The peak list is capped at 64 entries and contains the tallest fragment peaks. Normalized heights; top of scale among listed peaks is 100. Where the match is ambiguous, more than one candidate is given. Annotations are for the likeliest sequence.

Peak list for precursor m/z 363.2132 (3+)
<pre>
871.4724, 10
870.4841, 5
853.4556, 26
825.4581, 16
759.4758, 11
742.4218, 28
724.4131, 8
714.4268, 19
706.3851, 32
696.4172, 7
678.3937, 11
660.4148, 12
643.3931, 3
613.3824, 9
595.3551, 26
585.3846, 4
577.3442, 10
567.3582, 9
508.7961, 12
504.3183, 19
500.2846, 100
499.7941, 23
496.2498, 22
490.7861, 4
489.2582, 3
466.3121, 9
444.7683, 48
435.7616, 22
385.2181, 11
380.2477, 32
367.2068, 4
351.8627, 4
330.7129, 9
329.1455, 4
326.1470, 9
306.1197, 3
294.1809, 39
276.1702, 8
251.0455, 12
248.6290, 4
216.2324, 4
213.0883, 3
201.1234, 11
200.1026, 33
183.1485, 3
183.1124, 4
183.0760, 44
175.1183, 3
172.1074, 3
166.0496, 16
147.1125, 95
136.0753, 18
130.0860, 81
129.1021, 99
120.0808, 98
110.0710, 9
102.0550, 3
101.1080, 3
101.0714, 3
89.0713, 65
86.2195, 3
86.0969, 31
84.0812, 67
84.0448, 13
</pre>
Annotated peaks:
y1 +K: 147.11
y2 +F: 294.18
y4 +PL: 504.32
y5 +R: 660.41
y5^2: 330.71
y6^2 +V: 380.25
y7^2 +E: 444.77
y8^2 +Q: 508.80
b2 +AQ: 200.10
b3 +E: 329.15
y1-H2O: 129.10
y1-NH3: 130.09
y2-H2O: 276.17
y5-NH3: 643.39
y7-H2O^2: 435.76
y8-H2O^2: 499.79
y8-NH3^2: 500.28
b2-NH3: 183.08
a2: 172.11
internal-EVR-H2O: 367.21
internal-EVR: 385.22
internal-VRPL: 466.31
imm. E-H2O: 84.04
imm. K-NH3: 84.08
imm. L/I: 86.10
imm. Q: 101.07
imm. K: 101.11
imm. E: 102.06
imm. F: 120.08
Plausible peptides: {"AQEVRPLFK": "99%"}
Modified residues: none; Calculated mass: 1086.6186 Da; Error: -0.7 ppm; Bonds covered: 7 of 8; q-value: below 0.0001; Species: Nasonia vitripennis; Residues the ladder does not order: P6-L7

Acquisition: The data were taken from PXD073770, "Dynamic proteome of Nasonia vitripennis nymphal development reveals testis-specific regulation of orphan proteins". The sample originates from Nasonia vitripennis. Digestion: trypsin. Instrument | Q Exactive HF.